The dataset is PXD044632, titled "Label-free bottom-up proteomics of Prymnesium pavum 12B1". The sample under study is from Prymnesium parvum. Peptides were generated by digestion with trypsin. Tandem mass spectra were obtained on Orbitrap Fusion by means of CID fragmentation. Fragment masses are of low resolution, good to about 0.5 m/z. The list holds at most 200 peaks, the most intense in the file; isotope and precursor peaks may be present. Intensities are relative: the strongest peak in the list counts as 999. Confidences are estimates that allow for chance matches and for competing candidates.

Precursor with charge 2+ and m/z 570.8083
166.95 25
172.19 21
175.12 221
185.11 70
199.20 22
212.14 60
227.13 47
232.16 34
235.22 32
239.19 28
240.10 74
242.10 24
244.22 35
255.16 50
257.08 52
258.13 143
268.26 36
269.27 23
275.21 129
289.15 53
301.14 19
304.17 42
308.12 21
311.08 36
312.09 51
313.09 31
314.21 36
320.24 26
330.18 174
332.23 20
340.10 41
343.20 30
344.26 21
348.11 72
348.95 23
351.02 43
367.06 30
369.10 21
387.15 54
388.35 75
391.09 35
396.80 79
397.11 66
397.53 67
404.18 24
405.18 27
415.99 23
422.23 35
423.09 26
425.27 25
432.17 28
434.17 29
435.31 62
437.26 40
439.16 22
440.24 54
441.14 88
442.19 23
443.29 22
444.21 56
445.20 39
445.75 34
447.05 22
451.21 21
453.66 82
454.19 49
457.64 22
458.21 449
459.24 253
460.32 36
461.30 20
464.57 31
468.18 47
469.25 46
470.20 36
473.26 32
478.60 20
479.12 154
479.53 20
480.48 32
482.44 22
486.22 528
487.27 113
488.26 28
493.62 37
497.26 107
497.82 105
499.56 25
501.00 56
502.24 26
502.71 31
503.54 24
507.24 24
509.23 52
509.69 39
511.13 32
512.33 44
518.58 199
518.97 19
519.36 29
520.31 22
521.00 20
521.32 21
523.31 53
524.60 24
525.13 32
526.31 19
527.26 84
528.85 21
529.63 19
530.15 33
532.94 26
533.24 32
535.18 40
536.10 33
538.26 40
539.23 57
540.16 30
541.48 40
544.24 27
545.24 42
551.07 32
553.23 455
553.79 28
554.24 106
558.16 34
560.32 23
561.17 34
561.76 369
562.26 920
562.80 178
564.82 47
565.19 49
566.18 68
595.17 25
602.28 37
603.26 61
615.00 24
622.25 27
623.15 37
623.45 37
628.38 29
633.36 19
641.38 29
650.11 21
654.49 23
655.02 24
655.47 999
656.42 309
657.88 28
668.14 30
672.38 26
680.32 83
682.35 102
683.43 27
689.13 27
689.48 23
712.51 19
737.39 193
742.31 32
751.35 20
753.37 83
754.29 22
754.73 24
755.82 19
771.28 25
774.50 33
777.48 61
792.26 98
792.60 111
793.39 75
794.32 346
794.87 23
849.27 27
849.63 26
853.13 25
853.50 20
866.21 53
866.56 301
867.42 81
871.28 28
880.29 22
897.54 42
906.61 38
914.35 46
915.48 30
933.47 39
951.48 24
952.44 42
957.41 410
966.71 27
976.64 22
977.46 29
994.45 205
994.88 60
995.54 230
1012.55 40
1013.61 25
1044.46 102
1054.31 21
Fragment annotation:
275.21	y2 +QK
388.35	y3 +I
655.47	y6 +PVA
792.60	y7 +H
453.66	y8++ +N
497.26	y9++ +S
235.22	b2 +FS
486.22	b4 +NH
682.35	b6 +PV
753.37	b7 +A
866.56	b8 +I
994.45	b9 +Q
258.13	y2-NH3
458.21	a4
562.26	prec-H2O++
487.27	b4 isotope
656.42	y6 isotope
683.43	b6 isotope
754.29	b7 isotope
867.42	b8 isotope
Top candidate: FSNHPVAIQK
Confidence: 99%
Modified residues: none
Molecular formula: C52H81N15O14
Theoretical neutral mass: 1139.6087 Da
Mass error: -5.9 ppm
Explained intensity: 34%
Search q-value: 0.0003
Protein match: AP-1 complex subunit gamma (AB1Y20_000295, A0AB34K4Y2)
Protein positions: 535-544
Protein's organism: Prymnesium parvum
Order taken from the database: P5-V6